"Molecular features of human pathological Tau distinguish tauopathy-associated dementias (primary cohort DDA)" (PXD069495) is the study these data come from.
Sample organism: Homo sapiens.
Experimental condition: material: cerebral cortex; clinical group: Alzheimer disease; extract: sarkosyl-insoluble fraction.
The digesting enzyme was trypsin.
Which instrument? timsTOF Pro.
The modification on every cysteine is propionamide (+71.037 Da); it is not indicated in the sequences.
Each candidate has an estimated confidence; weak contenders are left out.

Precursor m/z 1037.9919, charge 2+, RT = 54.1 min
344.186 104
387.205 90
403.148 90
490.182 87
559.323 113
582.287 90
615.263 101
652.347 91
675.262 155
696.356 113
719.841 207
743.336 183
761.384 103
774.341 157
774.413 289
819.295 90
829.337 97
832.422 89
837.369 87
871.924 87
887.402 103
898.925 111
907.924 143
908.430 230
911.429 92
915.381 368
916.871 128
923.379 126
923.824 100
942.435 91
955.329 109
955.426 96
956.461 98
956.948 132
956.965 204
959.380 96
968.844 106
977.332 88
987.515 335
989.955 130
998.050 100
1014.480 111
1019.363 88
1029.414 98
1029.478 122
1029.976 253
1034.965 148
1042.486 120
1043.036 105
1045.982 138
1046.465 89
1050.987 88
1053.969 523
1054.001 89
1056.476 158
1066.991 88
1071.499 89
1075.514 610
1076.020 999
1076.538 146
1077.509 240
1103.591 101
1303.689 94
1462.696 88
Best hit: YPGPQAEGDSEGLSQGLVDR (0.90)
Elemental formula: C87H135N25O34; Calculated mass: 2073.9603 Da; Error: +4.3 ppm; Bond coverage: 6 of 19
Explained peaks:
344.186 104 ?
387.205 90 ?
403.148 90 ?
490.182 87 ?
559.323 113 y5
582.287 90 ?
615.263 101 ?
652.347 91 ?
675.262 155 ?
696.356 113 ?
719.841 207 ?
743.336 183 b7
761.384 103 ?
774.341 157 ?
774.413 289 y7
819.295 90 ?
829.337 97 ?
832.422 89 ?
837.369 87 ?
871.924 87 ?
887.402 103 ?
898.925 111 y18-H2O^2+
907.924 143 y18^2+
908.430 230 y18^2+ iso1
911.429 92 ?
915.381 368 b9
916.871 128 ?
923.379 126 ?
923.824 100 ?
942.435 91 ?
955.329 109 ?
955.426 96 ?
956.461 98 y19^2+
956.948 132 ?
956.965 204 y19^2+ iso1
959.380 96 ?
968.844 106 ?
977.332 88 ?
987.515 335 ?
989.955 130 ?
998.050 100 ?
1014.480 111 ?
1019.363 88 ?
1029.414 98 ?
1029.478 122 parent-NH3^2+
1029.976 253 parent-NH3^2+ iso1
1034.965 148 ?
1042.486 120 ?
1043.036 105 ?
1045.982 138 ?
1046.465 89 ?
1050.987 88 ?
1053.969 523 ?
1054.001 89 ?
1056.476 158 ?
1066.991 88 ?
1071.499 89 ?
1075.514 610 ?
1076.020 999 ?
1076.538 146 ?
1077.509 240 ?
1103.591 101 ?
1303.689 94 ?
1462.696 88 ?